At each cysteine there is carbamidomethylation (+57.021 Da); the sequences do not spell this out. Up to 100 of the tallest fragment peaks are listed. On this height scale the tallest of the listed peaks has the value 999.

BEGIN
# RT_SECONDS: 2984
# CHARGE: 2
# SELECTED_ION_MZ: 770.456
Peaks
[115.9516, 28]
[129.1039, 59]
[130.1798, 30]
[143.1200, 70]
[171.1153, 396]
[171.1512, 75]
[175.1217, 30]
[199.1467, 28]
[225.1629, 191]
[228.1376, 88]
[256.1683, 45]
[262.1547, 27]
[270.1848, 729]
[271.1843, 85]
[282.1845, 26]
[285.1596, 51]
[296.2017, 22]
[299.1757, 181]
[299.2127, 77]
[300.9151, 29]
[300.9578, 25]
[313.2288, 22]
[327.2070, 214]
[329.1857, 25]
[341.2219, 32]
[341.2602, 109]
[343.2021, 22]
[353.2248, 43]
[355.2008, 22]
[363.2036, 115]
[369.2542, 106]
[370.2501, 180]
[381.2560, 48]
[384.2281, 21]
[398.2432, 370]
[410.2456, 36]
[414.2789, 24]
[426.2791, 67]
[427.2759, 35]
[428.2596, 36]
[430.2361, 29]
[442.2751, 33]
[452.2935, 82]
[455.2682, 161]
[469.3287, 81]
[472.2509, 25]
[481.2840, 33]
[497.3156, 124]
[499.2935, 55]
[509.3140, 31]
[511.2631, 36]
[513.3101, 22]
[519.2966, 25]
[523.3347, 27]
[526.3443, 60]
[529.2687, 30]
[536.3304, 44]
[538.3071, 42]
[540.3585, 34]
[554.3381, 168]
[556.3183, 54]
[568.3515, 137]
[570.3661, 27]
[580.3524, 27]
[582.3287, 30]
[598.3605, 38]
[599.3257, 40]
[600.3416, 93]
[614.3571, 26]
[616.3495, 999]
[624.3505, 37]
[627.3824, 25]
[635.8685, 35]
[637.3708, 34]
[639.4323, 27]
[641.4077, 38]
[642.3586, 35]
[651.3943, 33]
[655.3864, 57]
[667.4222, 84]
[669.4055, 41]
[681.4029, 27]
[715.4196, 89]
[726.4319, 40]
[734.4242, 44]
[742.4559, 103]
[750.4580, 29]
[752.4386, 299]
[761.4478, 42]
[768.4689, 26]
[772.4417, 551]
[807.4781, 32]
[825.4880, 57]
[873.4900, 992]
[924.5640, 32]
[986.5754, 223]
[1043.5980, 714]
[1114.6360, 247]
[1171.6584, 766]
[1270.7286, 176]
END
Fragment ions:
  143.12 a2
  171.12 b2
  171.15 VV-28 internal
  175.12 y1
  199.15 VV internal
  228.14 VGA internal
  256.17 VVG internal
  262.15 y2
  270.18 b3
  285.16 VGAG internal
  299.18 GAGI internal
  327.21 AVVG internal
  329.19 GITG internal
  341.26 a4
  343.20 AGIT internal
  353.22 VPGV internal
  355.20 TGVP internal
  363.20 y3
  369.25 b4
  426.28 b5
  497.32 b6
  519.30 y5
  526.34 a7
  536.33 b7-18
  554.34 b7
  599.33 y6-17
  616.35 y6
  635.87 y14^2
  639.43 a8
  667.42 b8
  715.42 y7
  750.46 b9-18
  761.45 precursor-18^2
  768.47 b9
  772.44 y8
  807.48 b10-18
  825.49 b10
  873.49 y9
  924.56 b11
  986.58 y10
  1043.60 y11
  1114.64 y12
  1171.66 y13
  1270.73 y14
Putative peptide: VAVVGAGITGVPGVTSR, 99%
Modified residues: none | Chemical formula: C67H118N20O21 | Share of listed intensity explained: 71% | Backbone bonds with an ion: 14 of 16 | Observed mass: 1538.897 Da | Stretches of unproven order: V1-A2, G13-V14

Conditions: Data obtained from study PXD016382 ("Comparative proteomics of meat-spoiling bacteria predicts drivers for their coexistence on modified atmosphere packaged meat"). Conditions of this sample: material: bacterial cells; medium: meat simulation medium; time: exponential growth phase. Protein digestion was performed with trypsin. Fragmentation by HCD; spectra measured on Q Exactive HF-X.